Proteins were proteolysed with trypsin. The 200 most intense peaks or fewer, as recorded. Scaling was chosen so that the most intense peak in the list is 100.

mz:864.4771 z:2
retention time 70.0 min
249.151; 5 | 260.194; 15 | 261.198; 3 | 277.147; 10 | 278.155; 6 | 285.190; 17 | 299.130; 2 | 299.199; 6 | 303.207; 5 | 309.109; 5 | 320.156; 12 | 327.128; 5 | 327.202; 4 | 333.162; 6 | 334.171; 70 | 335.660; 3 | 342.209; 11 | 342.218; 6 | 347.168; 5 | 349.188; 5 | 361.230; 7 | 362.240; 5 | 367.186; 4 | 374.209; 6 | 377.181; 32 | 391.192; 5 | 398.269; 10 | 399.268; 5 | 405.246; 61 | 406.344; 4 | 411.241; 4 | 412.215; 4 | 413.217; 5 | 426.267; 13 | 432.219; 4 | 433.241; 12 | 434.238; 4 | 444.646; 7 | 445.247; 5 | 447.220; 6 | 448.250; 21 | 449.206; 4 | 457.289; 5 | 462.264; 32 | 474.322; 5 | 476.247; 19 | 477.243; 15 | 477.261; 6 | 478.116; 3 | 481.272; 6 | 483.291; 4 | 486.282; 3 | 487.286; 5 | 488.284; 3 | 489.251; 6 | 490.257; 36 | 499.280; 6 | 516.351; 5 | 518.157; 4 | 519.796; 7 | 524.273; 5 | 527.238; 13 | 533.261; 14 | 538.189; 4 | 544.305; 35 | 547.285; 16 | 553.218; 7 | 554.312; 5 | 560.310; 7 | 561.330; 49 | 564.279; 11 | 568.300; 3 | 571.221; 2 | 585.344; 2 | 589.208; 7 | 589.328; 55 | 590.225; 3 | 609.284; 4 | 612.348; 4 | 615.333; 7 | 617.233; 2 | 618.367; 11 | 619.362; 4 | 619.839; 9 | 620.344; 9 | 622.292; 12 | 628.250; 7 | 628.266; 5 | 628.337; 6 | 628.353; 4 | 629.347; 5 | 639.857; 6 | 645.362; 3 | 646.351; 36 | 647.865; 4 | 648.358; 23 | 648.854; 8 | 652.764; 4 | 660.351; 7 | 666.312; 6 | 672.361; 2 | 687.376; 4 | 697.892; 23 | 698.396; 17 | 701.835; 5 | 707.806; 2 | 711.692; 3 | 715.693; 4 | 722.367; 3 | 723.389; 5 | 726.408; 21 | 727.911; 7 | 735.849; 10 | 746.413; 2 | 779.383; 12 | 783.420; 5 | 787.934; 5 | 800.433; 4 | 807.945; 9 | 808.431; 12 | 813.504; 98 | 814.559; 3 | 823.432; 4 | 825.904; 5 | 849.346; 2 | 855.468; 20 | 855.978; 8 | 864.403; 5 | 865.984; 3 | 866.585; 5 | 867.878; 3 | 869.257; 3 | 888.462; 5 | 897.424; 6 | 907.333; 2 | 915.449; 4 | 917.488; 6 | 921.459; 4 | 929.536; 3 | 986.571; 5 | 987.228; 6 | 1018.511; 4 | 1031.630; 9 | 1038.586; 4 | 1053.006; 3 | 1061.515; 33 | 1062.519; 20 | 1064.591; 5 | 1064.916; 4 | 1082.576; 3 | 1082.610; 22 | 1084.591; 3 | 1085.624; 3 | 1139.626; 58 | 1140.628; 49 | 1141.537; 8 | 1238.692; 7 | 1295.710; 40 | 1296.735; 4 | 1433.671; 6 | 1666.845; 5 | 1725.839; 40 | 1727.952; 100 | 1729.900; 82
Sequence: LYGVGVGPGDPELLTLK [very high, 98%]
Precursor error: -6.3 ppm
Bonds covered: 12 of 16
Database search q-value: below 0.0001
Measured neutral mass: 1726.940 Da
Residues whose order the peaks leave open: P8-G9, P11-E12, L14-T15, L16-K17
Peak labels:
260.19  y2
474.32  y4
813.50  y7
1082.61  y10
1139.63  y11
1238.69  y12
619.84  y12++
1295.71  y13
648.36  y13++
697.89  y14++
726.41  y15++
807.95  y16++
277.15  b2
334.17  b3
433.24  b4
490.26  b5
589.33  b6
646.35  b7
800.43  b9
915.45  b10
1141.54  b12
1064.59  y10-H2O
639.86  y13-NH3++
628.34  b7-H2O
897.42  b10-H2O
405.25  a4
462.26  a5
855.47  prec-H2O++
1727.95  prec
320.16  YGV internal
327.13  GPGD internal
377.18  YGVG internal
554.31  PELLT internal
609.28  PGDPEL internal
261.20  y2 13C
620.34  y12++ 13C
698.40  y14++ 13C
1140.63  y11 13C